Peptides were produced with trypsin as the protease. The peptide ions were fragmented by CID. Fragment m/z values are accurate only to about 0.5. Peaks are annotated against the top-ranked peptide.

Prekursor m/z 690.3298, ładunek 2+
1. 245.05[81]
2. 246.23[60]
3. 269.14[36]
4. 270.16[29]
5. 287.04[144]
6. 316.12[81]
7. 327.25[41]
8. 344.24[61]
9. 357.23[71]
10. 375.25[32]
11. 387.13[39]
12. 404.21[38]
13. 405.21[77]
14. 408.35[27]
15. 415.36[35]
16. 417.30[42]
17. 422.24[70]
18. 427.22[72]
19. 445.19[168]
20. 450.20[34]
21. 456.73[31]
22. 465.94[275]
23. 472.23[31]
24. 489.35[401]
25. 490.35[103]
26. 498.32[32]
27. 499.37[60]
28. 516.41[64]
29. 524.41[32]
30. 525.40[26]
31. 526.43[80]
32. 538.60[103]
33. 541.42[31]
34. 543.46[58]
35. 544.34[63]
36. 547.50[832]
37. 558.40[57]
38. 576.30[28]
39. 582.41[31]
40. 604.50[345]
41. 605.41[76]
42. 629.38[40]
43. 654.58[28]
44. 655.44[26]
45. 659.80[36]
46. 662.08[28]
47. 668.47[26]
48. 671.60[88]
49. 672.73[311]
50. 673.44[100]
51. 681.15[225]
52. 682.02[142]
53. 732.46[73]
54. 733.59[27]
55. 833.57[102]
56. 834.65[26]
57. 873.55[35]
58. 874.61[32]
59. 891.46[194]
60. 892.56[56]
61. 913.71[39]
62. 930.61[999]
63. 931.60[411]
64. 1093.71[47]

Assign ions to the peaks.
489.35  y5
604.50  y6 +D
732.46  y7 +K
833.57  y8 +T
417.30  y8^2
930.61  y9 +P
1093.71  y10 +Y
547.50  y10^2
287.04  b3 +GND
450.20  b4 +Y
891.46  b8
415.36  y4-NH3
538.60  y10-H2O^2
269.14  b3-H2O
873.55  b8-H2O
422.24  a4
465.94  y9^2 or b9-H2O^2
490.35  y5 M+1
605.41  y6 M+1
733.59  y7 M+1
834.65  y8 M+1
892.56  b8 M+1
931.60  y9 M+1

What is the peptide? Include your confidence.
GNDYPTKDGTGVR [99%]

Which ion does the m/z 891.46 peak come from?
m/z 891.46 corresponds to b8, i.e. the first 8 residues (GNDYPTKD), charge 1+.

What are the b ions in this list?
b3, b4 and b8.

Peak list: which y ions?
y5, y6, y7, y8, y9 and y10.

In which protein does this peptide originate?
UDP-glucose 4-epimerase (galE, P55180), residues 218 to 230.